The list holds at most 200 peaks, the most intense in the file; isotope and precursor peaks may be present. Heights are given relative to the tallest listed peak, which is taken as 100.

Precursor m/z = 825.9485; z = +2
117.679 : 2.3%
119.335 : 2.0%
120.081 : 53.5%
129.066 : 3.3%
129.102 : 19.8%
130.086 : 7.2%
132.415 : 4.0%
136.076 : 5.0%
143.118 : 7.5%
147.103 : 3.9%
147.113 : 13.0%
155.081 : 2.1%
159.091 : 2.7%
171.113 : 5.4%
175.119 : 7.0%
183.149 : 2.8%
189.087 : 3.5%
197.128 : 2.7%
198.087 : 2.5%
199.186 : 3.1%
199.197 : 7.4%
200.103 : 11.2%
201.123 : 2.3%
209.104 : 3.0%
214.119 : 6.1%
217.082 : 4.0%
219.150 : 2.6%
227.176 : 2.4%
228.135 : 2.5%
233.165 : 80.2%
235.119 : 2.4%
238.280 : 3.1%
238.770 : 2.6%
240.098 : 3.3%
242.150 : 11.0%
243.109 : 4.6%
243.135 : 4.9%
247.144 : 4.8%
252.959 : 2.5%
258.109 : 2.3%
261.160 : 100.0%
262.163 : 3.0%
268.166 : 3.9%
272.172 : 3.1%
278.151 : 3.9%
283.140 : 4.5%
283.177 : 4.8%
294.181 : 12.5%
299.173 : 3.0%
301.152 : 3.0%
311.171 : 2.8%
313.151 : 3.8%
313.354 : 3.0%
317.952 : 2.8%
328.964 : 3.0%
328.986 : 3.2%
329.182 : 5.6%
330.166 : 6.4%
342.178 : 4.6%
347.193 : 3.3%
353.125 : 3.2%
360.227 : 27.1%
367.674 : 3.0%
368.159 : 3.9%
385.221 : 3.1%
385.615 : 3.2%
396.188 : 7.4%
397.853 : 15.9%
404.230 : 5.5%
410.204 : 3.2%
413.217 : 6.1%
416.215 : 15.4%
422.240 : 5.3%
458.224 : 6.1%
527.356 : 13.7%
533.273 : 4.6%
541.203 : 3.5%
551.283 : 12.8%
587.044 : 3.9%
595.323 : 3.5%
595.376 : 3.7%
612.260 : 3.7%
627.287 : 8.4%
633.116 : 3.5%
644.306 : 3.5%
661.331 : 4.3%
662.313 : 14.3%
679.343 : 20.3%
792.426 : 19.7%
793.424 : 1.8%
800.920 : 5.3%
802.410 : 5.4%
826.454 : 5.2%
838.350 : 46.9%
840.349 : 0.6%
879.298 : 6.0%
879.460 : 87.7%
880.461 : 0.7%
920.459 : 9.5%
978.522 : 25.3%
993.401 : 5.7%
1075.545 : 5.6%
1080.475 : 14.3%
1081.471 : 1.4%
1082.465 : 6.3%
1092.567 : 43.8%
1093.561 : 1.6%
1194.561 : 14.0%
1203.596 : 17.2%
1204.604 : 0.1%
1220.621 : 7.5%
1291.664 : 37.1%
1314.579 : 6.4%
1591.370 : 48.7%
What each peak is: {"147.11": "y1", "294.18": "y2", "422.24": "y3", "551.28": "y4", "679.34": "y5", "792.43": "y6", "879.46": "y7", "978.52": "y8", "1092.57": "y9", "1220.62": "y10", "1291.66": "y11", "261.16": "b2", "360.23": "b3", "129.10": "y1-H2O", "130.09": "y1-NH3", "404.23": "y3-H2O", "533.27": "y4-H2O", "661.33": "y5-H2O", "662.31": "y5-NH3", "1075.55": "y9-NH3", "1203.60": "y10-NH3", "233.17": "a2", "143.12": "int. VA-CO", "171.11": "int. VA", "200.10": "int. AQ", "201.12": "int. SI", "214.12": "int. NV", "219.15": "int. FV-CO", "240.10": "int. QE-H2O", "242.15": "int. IQ", "243.11": "int. QN", "247.14": "int. FV", "258.11": "int. QE", "283.14": "int. NVS-H2O", "299.17": "int. VAQ", "301.15": "int. NVS", "311.17": "int. SIQ-H2O", "329.18": "int. SIQ", "342.18": "int. QNV", "413.22": "int. VAQN", "458.22": "int. SIQE", "120.08": "imm F", "262.16": "b2 isotope", "793.42": "y6 isotope", "880.46": "y7 isotope", "1093.56": "y9 isotope", "1204.60": "y10-NH3 isotope"}
Leading candidate: LFVAQNVSIQEQFK (99%)
Elemental formula: C76H119N19O22
Monoisotopic mass: 1649.8777 Da
Mass error: +2.9 ppm
Explained intensity: 64%
Cleavages seen: 12 of 13
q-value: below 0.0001
Source protein: Serpin, putative (A0A5K4F400)
Protein positions: 96-109
Order taken from the database: L1-F2

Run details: Source organism: Schistosoma mansoni. Recorded for this sample: material: esophageal fragment; time: adult, 45 days after mouse infection. The proteins underwent trypsin digestion.